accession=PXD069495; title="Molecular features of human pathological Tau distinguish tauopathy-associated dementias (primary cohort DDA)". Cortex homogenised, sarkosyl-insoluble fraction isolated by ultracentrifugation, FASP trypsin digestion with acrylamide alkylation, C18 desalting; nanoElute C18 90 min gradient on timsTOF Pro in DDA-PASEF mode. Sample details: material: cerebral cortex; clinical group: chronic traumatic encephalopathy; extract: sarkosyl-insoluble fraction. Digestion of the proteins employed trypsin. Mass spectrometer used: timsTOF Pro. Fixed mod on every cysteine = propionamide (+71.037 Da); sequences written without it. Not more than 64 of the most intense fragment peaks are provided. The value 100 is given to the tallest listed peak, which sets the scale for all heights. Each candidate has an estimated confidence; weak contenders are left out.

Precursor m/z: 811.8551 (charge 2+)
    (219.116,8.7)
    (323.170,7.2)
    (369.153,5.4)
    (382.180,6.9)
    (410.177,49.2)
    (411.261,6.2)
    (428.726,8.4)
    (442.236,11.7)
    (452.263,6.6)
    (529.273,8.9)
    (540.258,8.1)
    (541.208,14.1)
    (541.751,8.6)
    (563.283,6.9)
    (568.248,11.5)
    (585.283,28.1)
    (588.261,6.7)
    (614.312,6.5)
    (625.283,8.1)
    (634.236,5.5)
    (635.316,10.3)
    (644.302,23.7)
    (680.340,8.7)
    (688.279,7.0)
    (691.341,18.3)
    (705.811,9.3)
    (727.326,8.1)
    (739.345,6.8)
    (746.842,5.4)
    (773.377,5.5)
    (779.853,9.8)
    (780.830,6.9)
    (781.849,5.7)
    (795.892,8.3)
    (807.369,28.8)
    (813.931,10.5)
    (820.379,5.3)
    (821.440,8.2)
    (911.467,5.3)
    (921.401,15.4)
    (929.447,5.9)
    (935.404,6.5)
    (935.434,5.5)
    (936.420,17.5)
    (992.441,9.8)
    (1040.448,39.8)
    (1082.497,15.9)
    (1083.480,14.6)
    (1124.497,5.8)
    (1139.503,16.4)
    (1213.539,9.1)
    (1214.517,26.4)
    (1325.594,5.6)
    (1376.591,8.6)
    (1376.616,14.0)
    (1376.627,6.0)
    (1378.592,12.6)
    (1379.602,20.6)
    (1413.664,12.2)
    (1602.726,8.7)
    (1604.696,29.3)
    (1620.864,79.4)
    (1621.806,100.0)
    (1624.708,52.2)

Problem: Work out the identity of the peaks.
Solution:
442.236,y4
529.273,y5
644.302,y6
807.369,y7
935.434,y8
1082.497,y9
541.751,y9^2
1213.539,y10
1376.591,y11
410.177,b3
541.208,b4
688.279,b5
219.116,a2
382.180,a3
779.853,parent-CH4SO^2

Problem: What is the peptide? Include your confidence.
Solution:
#1 M[+15.9949]VYMFQYDSTHGK (confidence 99%)

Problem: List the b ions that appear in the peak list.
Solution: b3, b4 and b5.

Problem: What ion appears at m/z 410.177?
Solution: The peak at m/z 410.177 is b3: the first 3 residues (MVY), charge 1+.

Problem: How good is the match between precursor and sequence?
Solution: Theory gives m/z 811.8525; the error is then +3.2 ppm.

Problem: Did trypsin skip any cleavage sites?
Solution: No missed sites.